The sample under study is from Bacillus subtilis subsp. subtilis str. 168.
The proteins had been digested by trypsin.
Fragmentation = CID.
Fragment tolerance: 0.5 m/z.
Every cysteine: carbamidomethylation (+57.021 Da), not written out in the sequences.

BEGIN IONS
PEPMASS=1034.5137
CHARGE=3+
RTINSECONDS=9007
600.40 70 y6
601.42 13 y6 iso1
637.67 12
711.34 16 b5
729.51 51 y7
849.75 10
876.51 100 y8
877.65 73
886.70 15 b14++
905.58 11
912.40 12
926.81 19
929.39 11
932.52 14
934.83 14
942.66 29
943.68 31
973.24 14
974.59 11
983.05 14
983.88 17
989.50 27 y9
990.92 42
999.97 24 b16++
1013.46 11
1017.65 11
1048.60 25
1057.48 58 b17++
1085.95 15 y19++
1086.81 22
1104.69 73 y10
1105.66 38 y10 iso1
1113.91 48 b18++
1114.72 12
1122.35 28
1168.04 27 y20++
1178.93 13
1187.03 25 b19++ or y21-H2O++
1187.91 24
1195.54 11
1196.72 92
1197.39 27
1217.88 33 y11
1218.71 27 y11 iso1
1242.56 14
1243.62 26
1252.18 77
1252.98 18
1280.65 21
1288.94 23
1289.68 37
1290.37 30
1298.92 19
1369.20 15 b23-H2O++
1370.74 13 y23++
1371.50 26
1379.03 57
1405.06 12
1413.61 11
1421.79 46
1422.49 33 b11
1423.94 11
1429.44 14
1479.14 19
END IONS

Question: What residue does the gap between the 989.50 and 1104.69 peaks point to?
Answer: The observed gap, 115.19, agrees with the residue mass of aspartate (D), 115.03.

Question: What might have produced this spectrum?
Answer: FITYWGYQEHPYDALLDLFEPGVTVK
Confidence: near certain

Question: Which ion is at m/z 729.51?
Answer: It is y7 at m/z 729.51: the last 7 residues (EPGVTVK), charge 1+.

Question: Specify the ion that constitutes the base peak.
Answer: The signal at m/z 876.51 corresponds to y8, namely the last 8 residues (FEPGVTVK), charge 1+.

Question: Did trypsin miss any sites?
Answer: The peptide contains none.

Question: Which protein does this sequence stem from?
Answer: Carboxypeptidase 1 (ypwA, P50848), residues 143 to 168.